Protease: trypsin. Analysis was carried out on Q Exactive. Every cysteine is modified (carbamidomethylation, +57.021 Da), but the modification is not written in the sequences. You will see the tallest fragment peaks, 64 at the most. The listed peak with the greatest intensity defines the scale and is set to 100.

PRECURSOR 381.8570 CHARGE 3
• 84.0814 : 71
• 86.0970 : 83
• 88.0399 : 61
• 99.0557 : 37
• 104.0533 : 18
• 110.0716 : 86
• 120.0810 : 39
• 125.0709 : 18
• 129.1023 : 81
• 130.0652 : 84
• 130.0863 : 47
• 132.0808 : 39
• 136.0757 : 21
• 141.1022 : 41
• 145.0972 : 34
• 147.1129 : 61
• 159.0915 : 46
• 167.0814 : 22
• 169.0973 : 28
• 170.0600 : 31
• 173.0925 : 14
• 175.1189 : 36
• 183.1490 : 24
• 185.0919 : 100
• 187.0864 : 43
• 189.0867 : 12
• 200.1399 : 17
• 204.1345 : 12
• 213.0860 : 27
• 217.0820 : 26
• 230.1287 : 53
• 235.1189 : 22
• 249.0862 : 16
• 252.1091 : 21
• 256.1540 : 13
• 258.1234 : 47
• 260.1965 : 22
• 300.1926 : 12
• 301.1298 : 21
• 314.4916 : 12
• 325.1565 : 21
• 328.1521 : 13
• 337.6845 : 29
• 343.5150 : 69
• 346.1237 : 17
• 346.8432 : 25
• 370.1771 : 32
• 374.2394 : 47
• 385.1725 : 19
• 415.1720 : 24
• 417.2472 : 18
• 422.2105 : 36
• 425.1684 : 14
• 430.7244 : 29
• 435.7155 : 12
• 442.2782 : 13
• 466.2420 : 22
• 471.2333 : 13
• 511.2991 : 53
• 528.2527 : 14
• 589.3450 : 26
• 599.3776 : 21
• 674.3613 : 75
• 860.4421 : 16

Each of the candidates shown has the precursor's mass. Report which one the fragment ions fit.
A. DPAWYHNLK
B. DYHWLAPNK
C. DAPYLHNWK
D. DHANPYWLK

Answer: A (DPAWYHNLK). Matches (b and y ions) = 11 for A, 1 for B, 3 for C and 2 for D.

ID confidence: almost certain, 99%
Marked peaks: 147.1129 y1, 260.1965 y2, 374.2394 y3, 511.2991 y4, 256.1540 y4 2+, 674.3613 y5, 337.6845 y5 2+, 860.4421 y6, 430.7244 y6 2+, 466.2420 y7 2+, 343.5150 y8 3+, 213.0860 b2, 129.1023 y1-H2O, 130.0863 y1-NH3, 422.2105 y6-NH3 2+, 88.0399 a1, 185.0919 a2, 141.1022 int(PA-CO), 169.0973 int(PA), 230.1287 int(AW-CO), 252.1091 int(HN), 258.1234 int(AW), 301.1298 int(YH), 415.1720 int(YHN), 528.2527 int(YHNL), 84.0814 imm K-NH3, 86.0970 imm L/I, 110.0716 imm H, 136.0757 imm Y, 159.0915 imm W